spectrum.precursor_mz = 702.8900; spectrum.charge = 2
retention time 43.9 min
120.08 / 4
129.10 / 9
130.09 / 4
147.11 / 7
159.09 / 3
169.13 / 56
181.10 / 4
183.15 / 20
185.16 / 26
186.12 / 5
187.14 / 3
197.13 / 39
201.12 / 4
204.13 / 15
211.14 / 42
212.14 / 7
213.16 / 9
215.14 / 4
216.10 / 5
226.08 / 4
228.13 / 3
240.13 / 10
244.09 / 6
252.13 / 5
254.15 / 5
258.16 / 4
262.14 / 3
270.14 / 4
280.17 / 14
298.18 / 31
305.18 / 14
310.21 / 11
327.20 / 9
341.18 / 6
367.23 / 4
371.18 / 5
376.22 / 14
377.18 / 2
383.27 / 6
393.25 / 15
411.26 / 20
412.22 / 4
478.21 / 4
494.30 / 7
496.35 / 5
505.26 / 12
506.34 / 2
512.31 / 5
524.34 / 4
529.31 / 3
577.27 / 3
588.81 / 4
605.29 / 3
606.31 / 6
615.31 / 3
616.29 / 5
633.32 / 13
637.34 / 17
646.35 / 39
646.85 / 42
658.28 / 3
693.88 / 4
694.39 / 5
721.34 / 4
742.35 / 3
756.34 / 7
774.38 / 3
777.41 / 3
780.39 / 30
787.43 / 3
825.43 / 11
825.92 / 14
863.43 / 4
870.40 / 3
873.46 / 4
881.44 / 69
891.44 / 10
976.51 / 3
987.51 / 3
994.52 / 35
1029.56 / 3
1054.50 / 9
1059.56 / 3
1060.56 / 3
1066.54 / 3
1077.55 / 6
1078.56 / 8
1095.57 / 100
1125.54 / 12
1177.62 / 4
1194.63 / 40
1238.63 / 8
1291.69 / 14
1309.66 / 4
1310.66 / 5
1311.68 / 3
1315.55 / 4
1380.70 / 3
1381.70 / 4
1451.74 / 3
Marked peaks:
147.11	y1 +K
204.13	y2 +G
305.18	y3 +T
376.22	y4 +A
505.26	y5 +E
633.32	y6 +Q
780.39	y7 +F
881.44	y8 +T
994.52	y9 +L
1095.57	y10 +T
1194.63	y11 +V
1291.69	y12 +P
646.35	y12++
211.14	b2 +IP
310.21	b3 +V
411.26	b4 +T
524.34	b5 +L
1029.56	b9
129.10	y1-H2O
130.09	y1-NH3
186.12	y2-H2O
615.31	y6-H2O
616.29	y6-NH3
863.43	y8-H2O
976.51	y9-H2O
1077.55	y10-H2O
1177.62	y11-NH3
637.34	y12-H2O++
393.25	b4-H2O
506.34	b5-H2O
183.15	a2
383.27	a4
496.35	a5
693.88	precursor-H2O++
169.13	internal PV-CO
187.14	internal TL-CO
197.13	internal PV
201.12	internal VT
215.14	internal TL
280.17	internal PVT-H2O
298.18	internal PVT
377.18	internal TFQ
512.31	internal PVTLT
120.08	imm(F)
646.85	y12++ 13C
Assignment: IPVTLTFQEATGK
Estimated confidence: very strong, 99%
Mods: none | Chemical formula: C64H105N15O20 | Monoisotopic mass: 1403.7660 Da | Intensity explained: 73% | Bond coverage: 12 of 12 | Protein match: Cytosolic non-specific dipeptidase (CNDP2, Q96KP4) | Location: 418-430 | Observed mass: 1403.765 Da | Order not shown by the fragments: none

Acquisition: The origin of the sample is Homo sapiens. Ions fragmented via HCD.